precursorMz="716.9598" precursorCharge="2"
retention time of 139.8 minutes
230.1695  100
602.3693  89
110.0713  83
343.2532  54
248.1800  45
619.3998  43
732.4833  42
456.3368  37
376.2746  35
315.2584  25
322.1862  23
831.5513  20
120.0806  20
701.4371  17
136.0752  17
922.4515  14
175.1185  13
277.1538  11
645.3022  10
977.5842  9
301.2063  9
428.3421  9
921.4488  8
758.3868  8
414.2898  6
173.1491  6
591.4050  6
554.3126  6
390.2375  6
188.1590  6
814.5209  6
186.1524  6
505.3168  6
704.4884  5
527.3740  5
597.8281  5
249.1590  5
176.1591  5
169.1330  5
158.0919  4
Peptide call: (tmt)-LIYLVPEK(tmt) (prob. 99%)
Formula: C64[13C]8H119N11[15N]2O16
Monoisotopic mass: 1431.9107 Da
Share of listed intensity explained: 65%
Backbone bonds with an ion: 7 of 7
Observed mass: 1431.905 Da
Order taken from the database: none
Assignments: imm(Y) (136.0752); whole tag (230.1695); IY-CO internal (249.1590); IY internal (277.1538); a1 (315.2584); b1 (343.2532); y1 (376.2746); IYL internal (390.2375); a2 (428.3421); b2 (456.3368); y2 (505.3168); a3 (591.4050); y3 (602.3693); b3 (619.3998); y4 (701.4371); a4 (704.4884); b4 (732.4833); y5 (814.5209); b5 (831.5513); y6 (977.5842)

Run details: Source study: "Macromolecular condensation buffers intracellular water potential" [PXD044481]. The sample was prepared from Mus musculus. Sample conditions: material: primary lung fibroblasts; tmt channels: control, hypoosmotic, hyperosmotic, low temperature, high temperature (duplicates) mixed in one run. Enzyme: trypsin. Spectra were acquired by HCD fragmentation; the instrument was Q Exactive.